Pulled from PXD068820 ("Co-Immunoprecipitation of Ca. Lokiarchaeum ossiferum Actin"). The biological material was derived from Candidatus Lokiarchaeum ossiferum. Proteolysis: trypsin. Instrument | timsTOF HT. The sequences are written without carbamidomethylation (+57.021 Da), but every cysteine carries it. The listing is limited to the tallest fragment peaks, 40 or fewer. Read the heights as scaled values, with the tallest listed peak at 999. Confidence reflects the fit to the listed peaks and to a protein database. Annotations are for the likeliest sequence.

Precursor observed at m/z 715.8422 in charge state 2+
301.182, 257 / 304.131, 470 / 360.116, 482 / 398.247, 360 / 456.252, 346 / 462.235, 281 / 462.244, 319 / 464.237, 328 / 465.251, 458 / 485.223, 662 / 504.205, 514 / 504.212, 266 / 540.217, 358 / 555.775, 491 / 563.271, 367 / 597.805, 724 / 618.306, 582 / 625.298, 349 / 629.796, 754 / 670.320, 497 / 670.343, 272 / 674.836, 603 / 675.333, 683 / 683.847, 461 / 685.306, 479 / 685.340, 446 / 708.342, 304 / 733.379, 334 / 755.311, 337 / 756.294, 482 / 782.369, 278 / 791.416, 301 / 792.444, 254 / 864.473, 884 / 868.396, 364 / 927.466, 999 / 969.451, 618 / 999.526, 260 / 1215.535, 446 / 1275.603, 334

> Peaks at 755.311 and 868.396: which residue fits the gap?
A difference of 113.085 is observed; it matches leucine or isoleucine (L/I), residue mass 113.084.

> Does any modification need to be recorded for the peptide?
Modified: yes (oxidation on M11).

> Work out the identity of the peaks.
304.131 b_3, 462.235 y_4, 464.237 y_8^2+, 485.223 b_9^2+, 504.212 b_5, 629.796 y_11^2+, 755.311 b_7, 868.396 b_8, 927.466 y_8

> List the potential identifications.
TAMEAHNITPM[Oxidation]AK
Match confidence: 0.99